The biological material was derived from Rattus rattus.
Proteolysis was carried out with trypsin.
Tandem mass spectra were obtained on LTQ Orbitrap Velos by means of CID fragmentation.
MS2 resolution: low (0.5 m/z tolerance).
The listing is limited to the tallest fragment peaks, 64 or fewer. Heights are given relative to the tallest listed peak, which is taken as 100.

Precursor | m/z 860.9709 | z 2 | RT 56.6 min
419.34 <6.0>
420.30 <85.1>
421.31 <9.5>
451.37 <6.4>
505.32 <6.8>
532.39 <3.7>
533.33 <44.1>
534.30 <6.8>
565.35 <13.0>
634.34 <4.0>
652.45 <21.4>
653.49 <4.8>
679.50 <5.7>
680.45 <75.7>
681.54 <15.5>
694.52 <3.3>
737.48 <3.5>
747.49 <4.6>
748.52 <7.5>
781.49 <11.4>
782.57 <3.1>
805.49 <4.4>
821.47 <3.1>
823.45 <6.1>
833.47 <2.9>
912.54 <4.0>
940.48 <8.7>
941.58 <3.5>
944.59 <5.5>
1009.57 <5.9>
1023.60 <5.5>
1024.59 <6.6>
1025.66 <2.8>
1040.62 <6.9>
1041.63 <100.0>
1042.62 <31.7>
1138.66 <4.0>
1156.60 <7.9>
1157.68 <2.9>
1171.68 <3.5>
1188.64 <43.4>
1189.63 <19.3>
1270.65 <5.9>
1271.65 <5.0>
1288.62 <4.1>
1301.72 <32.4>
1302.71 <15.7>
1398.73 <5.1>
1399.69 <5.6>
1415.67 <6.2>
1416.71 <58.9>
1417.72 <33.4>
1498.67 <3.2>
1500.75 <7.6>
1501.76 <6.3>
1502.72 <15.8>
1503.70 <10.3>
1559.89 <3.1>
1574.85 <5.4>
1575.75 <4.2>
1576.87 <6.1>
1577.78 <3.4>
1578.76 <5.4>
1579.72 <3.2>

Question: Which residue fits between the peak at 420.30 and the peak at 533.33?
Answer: Measured gap 113.03 versus residue mass 113.08: a match to leucine or isoleucine (L/I).

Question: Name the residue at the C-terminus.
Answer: K (lysine).

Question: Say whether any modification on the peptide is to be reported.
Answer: Yes, it carries an iTRAQ 8-plex tag on the N-terminus and an iTRAQ 8-plex tag on K9.

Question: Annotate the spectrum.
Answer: 451.37 = y1, 565.35 = y2, 694.52 = y3, 781.49 = y4, 944.59 = y5, 1041.63 = y6, 1188.64 = y7, 1301.72 = y8, 420.30 = b1, 533.33 = b2, 680.45 = b3, 940.48 = b5, 1156.60 = b7, 1270.65 = b8, 1023.60 = y6-H2O, 1024.59 = y6-NH3, 1171.68 = y7-NH3, 1009.57 = b6-H2O, 1138.66 = b7-H2O, 505.32 = a2, 652.45 = a3, 912.54 = a5, 421.31 = b1 M+1, 534.30 = b2 M+1, 681.54 = b3 M+1, 782.57 = y4 M+1, 941.58 = b5 M+1, 1025.66 = y6-NH3 M+1, 1042.62 = y6 M+1, 1157.68 = b7 M+1, 1189.63 = y7 M+1, 1271.65 = b8 M+1, 1302.71 = y8 M+1

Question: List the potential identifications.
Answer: [iTRAQ8plex]-DIFPYSENK[iTRAQ8plex] (confidence 0.99)